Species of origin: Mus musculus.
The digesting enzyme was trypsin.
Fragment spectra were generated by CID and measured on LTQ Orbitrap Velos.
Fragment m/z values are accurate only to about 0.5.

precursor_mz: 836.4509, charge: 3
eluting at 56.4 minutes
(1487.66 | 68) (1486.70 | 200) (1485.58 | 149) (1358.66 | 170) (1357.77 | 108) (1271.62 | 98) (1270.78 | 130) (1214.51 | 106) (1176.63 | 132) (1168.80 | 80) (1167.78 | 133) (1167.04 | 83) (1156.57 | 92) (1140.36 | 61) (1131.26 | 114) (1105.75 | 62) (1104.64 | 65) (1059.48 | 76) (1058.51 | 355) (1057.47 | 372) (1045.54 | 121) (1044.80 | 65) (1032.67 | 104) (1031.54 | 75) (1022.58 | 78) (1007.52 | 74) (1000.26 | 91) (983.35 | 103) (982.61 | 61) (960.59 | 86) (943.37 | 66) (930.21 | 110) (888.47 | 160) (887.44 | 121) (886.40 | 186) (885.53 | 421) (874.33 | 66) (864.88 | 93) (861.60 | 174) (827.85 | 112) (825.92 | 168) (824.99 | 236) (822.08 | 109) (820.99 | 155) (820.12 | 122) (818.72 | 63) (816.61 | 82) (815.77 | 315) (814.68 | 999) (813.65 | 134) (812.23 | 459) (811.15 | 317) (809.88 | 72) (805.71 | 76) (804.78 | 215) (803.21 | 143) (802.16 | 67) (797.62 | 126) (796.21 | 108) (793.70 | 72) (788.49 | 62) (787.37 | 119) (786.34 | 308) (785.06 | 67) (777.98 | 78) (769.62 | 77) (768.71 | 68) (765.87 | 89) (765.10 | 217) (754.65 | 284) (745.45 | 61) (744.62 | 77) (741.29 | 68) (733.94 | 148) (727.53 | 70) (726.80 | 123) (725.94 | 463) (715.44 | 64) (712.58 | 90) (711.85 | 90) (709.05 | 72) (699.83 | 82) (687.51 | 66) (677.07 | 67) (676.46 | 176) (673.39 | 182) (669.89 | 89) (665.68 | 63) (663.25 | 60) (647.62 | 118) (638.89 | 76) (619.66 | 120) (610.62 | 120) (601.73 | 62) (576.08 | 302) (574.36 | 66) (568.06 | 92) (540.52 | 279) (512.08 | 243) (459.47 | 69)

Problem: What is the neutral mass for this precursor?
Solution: By the relation M = (m/z − 1.00728) × 3, M is 2506.331 Da.

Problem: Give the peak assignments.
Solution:
1057.47 y9
1156.57 y10 +V
1270.78 y12 +GG
1357.77 y13 +S
1485.58 y15 +GA
812.23 y16²⁺ +H
861.60 y17²⁺ +V
574.36 b4
673.39 b5 +V
786.34 b6 +L
885.53 b7 +V
1022.58 b8 +H
512.08 b8²⁺
540.52 b9²⁺ +G
576.08 b10²⁺ +A
619.66 b11²⁺ +S
676.46 b13²⁺ +GG
725.94 b14²⁺ +V
754.65 b15²⁺ +G
811.15 b16²⁺ +L
1167.04 b22²⁺
787.37 b6 isotope
886.40 b7 isotope
1271.62 y12 isotope

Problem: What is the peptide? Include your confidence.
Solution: [+229.1629]-AGESVLVHGASGGVGLATC[+125.0477]QIAR
Chance of being right: 99%
Lower-ranked matches: none

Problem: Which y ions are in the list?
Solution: y9, y10, y12, y13, y15, y16 and y17.